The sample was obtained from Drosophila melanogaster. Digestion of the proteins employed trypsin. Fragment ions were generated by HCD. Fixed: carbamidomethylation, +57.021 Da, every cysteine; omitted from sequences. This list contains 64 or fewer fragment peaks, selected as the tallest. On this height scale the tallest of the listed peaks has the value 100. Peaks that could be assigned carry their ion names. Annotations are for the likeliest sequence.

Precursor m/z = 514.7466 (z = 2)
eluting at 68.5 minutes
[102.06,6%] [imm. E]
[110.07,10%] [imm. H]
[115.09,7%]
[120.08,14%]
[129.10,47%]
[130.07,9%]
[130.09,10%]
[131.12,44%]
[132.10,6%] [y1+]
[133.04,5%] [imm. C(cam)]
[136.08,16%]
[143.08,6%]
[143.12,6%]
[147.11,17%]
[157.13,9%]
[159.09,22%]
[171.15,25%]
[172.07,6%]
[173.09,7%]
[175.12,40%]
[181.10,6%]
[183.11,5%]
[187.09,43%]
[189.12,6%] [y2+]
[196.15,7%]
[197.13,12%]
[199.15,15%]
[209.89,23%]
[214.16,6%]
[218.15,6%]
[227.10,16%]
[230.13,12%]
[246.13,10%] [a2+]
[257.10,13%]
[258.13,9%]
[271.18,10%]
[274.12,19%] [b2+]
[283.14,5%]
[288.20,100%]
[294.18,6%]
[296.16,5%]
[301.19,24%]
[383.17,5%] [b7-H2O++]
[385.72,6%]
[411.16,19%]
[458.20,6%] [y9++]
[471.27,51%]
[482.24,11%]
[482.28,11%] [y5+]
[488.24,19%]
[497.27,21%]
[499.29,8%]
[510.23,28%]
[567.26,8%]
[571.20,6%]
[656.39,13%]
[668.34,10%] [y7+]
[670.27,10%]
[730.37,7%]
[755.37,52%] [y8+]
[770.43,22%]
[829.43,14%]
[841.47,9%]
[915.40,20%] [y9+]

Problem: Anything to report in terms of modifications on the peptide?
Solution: None.

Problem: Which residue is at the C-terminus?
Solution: Leucine or isoleucine [L/I].

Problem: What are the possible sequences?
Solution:
1. LCSGEHVGGL, 0.99

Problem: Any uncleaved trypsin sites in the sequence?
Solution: It has none.

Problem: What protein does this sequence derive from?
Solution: Isovaleryl-CoA dehydrogenase, mitochondrial (Ivd, Q9VSL9), residues 150 to 159.